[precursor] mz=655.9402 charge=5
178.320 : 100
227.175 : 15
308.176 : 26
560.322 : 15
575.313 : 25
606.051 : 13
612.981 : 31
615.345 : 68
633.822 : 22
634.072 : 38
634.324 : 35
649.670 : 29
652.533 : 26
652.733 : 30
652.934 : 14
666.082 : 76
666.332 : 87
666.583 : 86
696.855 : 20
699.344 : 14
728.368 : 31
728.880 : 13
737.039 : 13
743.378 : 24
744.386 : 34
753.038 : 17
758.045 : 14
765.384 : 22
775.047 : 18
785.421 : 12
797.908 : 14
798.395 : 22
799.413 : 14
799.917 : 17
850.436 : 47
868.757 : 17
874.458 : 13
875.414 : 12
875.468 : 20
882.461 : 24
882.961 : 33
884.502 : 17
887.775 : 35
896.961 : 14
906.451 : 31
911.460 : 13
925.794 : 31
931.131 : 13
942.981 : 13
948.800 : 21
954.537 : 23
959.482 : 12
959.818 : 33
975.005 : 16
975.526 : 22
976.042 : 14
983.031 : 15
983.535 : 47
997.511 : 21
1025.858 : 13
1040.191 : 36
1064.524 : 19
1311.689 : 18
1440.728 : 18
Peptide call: ILVC(+57.02)GLNPHAGEGGHLGHEEIDIIEPTLER (fairly confident)
Modified residues: carbamidomethylation on C4
Elemental formula: C142H227N41O46S
Theoretical neutral mass: 3274.6405 Da
Bonds covered: 17 of 29
Observed mass: 3274.665 Da
Fragment assignments: 227.175 (b2), 308.176 (y5++), 560.322 (c5), 575.313 (c11++), 612.981 (c18+++), 615.345 (y5), 634.324 (y16+++), 652.533 (parent-NH3^5), 652.733 (parent-NH3^5 isotope), 652.934 (parent-NH3^5 2nd isotope), 696.855 (c14++), 728.368 (z6), 728.880 (y12++), 744.386 (y6), 758.045 (y21+++), 765.384 (c15++), 775.047 (c22+++), 798.395 (z22+++), 850.436 (c17++), 868.757 (z24+++), 874.458 (z15++), 882.461 (y15++), 882.961 (y15++ isotope), 884.502 (c8), 887.775 (b25+++), 906.451 (z25+++), 925.794 (c26+++), 942.981 (z16++), 954.537 (z8), 959.482 (c27+++), 959.818 (c27+++ isotope), 1040.191 (c29+++), 1064.524 (z19++), 1311.689 (z11), 1440.728 (z12)

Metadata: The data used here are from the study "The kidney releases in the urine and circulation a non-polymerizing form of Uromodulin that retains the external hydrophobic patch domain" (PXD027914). Sample conditions: organism: Homo sapiens; method: Orbitrap Fusion Lumos, trypsin digest, EThcD. Enzyme: trypsin. Fragmentation by EThcD.